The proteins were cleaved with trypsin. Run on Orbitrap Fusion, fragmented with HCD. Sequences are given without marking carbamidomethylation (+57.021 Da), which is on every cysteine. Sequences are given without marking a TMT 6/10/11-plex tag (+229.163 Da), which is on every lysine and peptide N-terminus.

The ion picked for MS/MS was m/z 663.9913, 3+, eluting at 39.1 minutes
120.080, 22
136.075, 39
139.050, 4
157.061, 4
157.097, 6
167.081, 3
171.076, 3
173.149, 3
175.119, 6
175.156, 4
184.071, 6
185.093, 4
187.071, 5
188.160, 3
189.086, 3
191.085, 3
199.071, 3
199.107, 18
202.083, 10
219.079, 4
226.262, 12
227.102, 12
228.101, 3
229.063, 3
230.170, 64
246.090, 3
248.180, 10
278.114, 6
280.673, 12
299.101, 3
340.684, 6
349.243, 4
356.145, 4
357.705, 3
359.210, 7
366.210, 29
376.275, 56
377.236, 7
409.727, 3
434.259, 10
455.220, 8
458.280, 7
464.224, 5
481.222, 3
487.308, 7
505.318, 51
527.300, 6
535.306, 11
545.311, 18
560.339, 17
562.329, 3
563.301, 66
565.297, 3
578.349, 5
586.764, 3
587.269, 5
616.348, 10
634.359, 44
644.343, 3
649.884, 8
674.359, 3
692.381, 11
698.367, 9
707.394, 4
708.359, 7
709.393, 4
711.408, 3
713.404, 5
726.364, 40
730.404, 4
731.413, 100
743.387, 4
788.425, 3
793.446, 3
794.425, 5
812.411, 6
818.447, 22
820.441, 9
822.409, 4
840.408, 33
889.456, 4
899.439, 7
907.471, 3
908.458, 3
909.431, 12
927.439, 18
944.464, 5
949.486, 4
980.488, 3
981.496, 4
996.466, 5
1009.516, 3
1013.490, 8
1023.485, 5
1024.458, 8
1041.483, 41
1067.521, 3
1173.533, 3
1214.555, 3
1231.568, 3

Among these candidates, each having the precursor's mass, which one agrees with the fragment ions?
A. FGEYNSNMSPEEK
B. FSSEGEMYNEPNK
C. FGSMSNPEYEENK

FGEYNSNMSPEEK, choice A.

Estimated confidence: confident
Ion assignments: 120.080 is immonium F, 136.075 is immonium Y, 157.097 is SP-CO internal, 167.081 is SP-H2O internal, 184.071 is NS-H2O internal, 185.093 is SP internal, 187.071 is GE internal, 191.085 is MS-CO internal, 199.107 is PE-CO internal, 202.083 is NS internal, 219.079 is MS internal, 227.102 is PE internal, 230.170 is whole tag, 246.090 is NM internal, 278.114 is YN internal, 349.243 is a1, 356.145 is PEE internal, 366.210 is y4^2, 376.275 is y1, 377.236 is b1, 409.727 is y5^2, 434.259 is b2, 487.308 is y2-H2O, 505.318 is y2, 535.306 is a3, 563.301 is b3, 616.348 is y3-H2O, 634.359 is y3, 698.367 is a4, 708.359 is b4-H2O, 713.404 is y4-H2O, 726.364 is b4, 731.413 is y4, 812.411 is a5, 818.447 is y5, 840.408 is b5, 899.439 is a6, 909.431 is b6-H2O, 927.439 is b6, 949.486 is y6, 1013.490 is a7, 1024.458 is b7-NH3, 1041.483 is b7